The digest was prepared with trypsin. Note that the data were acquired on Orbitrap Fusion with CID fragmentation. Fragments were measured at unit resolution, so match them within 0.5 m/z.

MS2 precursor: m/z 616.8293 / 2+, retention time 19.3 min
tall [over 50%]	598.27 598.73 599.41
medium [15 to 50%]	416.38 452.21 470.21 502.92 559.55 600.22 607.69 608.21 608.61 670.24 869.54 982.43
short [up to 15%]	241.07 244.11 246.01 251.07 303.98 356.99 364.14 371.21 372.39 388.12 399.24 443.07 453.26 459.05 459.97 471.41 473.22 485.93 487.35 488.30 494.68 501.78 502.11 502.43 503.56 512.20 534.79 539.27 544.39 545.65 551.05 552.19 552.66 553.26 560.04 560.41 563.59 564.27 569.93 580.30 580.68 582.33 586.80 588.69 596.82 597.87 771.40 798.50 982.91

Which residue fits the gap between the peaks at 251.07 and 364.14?
The separation is 113.07, consistent with leucine or isoleucine (L/I) at residue mass 113.08.

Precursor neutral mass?
1231.644 Da, which is the difference m/z − 1.00728 multiplied by 2.

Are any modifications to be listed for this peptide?
No.

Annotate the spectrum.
{"b2": 251.07, "b3": 364.14, "y6": 599.41, "y6 iso1": 600.22, "precursor-H2O²⁺": 607.69, "y7": 670.24, "b7": 771.40, "y10": 982.43}

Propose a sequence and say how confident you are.
1. HLIAQAHNGSGK: 0.99

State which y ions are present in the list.
y6, y7 and y10.

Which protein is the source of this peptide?
DEAD-box ATP-dependent RNA helicase 38 (RH38, Q93ZG7), residues 133 to 144 (not unique: other genes encoding it, 3).